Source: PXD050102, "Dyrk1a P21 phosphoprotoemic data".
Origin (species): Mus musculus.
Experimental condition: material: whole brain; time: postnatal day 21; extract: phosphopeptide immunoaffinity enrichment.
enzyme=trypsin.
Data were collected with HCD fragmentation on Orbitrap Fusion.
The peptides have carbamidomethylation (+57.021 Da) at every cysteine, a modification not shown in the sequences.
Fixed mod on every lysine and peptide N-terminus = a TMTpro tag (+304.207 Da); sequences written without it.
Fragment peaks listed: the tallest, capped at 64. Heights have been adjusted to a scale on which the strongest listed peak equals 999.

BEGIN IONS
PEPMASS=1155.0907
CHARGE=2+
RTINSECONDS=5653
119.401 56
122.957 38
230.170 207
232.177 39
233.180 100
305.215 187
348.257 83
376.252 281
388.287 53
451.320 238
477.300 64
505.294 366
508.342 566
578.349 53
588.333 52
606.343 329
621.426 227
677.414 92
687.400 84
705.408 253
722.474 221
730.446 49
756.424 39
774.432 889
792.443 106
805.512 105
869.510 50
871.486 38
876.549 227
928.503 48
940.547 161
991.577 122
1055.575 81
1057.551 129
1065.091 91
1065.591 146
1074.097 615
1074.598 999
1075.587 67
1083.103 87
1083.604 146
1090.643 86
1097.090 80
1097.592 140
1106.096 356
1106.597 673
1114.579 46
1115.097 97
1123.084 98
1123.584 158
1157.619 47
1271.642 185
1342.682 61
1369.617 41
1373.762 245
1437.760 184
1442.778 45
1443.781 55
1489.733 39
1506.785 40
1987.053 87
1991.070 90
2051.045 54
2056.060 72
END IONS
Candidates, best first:
- AETVS(+79.97)PGEVDAM(+15.99)TLGK (99%)
Modified residues: phosphorylation on S5 and oxidation on M12 | Mass error: +6.5 ppm | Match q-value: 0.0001 | Protein: G protein-regulated inducer of neurite outgrowth 1 (Gprin1, Q3UNH4) | Protein positions: 491-506
Peaks accounted for: {"cleaved tag": 305.215, "a1": 348.257, "b1": 376.252, "y1": 451.320, "a2": 477.300, "b2": 505.294, "y2": 508.342, "a3": 578.349, "b3-H2O": 588.333, "b3": 606.343, "y3": 621.426, "a4": 677.414, "b4-H2O": 687.400, "b4": 705.408, "y4": 722.474, "b5-H3PO4": 774.432, "y5-CH4SO": 805.512, "y5": 869.510, "b6-H3PO4": 871.486, "y6-CH4SO": 876.549, "b7-H3PO4": 928.503, "y6": 940.547, "y7-CH4SO": 991.577, "y7": 1055.575, "b8-H3PO4": 1057.551, "y8-CH4SO": 1090.643, "p-H3PO4++": 1106.096, "p-H3PO4++ M+1": 1106.597, "p-CH4SO++": 1123.084, "p-CH4SO++ M+1": 1123.584, "b10-H3PO4": 1271.642, "b11-H3PO4": 1342.682, "b10": 1369.617, "y11-CH4SO": 1373.762, "y11": 1437.760, "y12-H3PO4": 1506.785}